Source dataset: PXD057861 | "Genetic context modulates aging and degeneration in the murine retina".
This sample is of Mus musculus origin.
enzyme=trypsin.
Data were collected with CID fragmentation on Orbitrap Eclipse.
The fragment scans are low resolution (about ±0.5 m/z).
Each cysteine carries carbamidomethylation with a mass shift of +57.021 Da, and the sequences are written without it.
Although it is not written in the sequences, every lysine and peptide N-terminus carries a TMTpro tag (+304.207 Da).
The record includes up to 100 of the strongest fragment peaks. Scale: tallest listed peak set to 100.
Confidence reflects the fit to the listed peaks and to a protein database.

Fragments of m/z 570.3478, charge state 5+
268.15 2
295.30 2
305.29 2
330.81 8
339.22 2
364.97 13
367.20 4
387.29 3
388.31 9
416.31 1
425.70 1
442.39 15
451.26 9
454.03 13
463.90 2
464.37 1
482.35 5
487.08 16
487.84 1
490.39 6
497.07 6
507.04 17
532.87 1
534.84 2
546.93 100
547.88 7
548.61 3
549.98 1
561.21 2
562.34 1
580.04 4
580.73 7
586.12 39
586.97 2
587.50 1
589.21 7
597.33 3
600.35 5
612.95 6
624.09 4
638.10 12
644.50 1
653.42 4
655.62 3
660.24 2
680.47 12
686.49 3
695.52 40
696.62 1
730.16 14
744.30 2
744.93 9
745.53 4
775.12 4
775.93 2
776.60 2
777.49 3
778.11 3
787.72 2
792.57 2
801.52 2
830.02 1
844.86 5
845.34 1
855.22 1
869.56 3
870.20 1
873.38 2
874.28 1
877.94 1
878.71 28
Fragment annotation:
m/z 451.26: y1 +K
m/z 442.39: y2^2 +K
m/z 507.04: y3^2 +E
m/z 638.10: y5^2 +DF
m/z 695.52: y6^2 +D
m/z 744.93: y7^2 +V
m/z 801.52: y8^2 +L
m/z 878.71: y10^2 +PG
m/z 586.12: y10^3
m/z 490.39: b2 +AN
m/z 589.21: b3 +V
m/z 660.24: b4 +A
m/z 330.81: b4^2
m/z 546.93: b5^2 +K
m/z 624.09: b7^2 +PG
m/z 680.47: b8^2 +L
m/z 730.16: b9^2 or y11^3
Likeliest peptide: ANVAKPGLVDDFEKK
Certainty: near certain, 99%
PTMs: only the fixed ones
Elemental formula: C105[13C]28H219N23[15N]8O35
Calculated mass: 2846.7012 Da
Precursor mass error: +0.5 ppm
Share of listed intensity explained: 64%
Backbone bonds with an ion: 11 of 14
Species: Mus musculus
Order not fixed by the main ion series: A1-N2, P6-G7, D11-F12